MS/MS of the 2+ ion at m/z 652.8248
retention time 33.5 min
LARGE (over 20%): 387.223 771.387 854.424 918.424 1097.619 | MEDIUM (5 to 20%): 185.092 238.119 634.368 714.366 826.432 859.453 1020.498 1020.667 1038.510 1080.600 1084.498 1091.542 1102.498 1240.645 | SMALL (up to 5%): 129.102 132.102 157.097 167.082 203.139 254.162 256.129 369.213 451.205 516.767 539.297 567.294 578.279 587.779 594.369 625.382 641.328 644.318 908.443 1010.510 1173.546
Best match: RPQGFQGM(ox)PSAI
Posterior probability: 99%
Modifications: oxidation on M8; Mass error: +0.6 ppm; Share of listed intensity explained: 56%; Cleavages seen: 6 of 11; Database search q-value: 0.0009; Source protein: Polyadenylate-binding protein 4 (PABPC4, Q13310); Protein positions: 442-453; Taxon: Homo sapiens; Observed mass: 1303.635 Da
Labelled peaks: 918.42 = b8 | 771.39 = b7 | 854.42 = b8-CH4SO | 387.22 = y4 | 1084.50 = b10-H2O | 714.37 = b6 | 238.12 = PSA-H2O internal | 1038.51 = b10-CH4SO | 185.09 = PS internal | 157.10 = PS-CO internal | 167.08 = PS-H2O internal | 256.13 = PSA internal | 254.16 = b2 | 132.10 = y1 | 1173.55 = b11 | 203.14 = y2 | 451.21 = b8-NH3 2+ | 369.21 = y4-H2O

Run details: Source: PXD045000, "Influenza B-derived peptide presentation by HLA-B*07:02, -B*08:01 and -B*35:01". Species sampled: Homo sapiens. Recorded for this sample: strain: C1R.B*07:02; material: B-lymphoblastoid cells; genotype: transfected with HLA-B*07:02; treatment: uninfected; extract: HLA class I peptides immunopurified with W6/32 antibody; fraction: pool 8. The analysis was done without digesting the sample with a protease. The instrument was Q Exactive.